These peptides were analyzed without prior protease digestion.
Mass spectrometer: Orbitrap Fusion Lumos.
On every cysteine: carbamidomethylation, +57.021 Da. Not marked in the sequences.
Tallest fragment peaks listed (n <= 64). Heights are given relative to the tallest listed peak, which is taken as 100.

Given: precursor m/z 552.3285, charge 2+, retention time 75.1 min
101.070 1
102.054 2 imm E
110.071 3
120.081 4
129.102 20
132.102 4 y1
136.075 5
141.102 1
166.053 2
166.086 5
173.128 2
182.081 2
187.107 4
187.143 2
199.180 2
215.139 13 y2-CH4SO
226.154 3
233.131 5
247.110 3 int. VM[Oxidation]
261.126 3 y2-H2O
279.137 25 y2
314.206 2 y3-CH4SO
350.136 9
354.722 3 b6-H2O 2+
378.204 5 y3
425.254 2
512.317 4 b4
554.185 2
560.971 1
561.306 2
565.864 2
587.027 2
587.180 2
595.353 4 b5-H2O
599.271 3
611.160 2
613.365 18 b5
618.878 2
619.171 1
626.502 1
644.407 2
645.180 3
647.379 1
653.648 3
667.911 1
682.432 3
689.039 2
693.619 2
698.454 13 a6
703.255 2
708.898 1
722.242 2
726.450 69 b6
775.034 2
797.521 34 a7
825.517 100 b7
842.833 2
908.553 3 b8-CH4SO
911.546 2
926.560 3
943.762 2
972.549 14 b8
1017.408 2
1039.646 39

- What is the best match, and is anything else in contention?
  RILETLVM[Oxidation]L
Chance of being right: 99%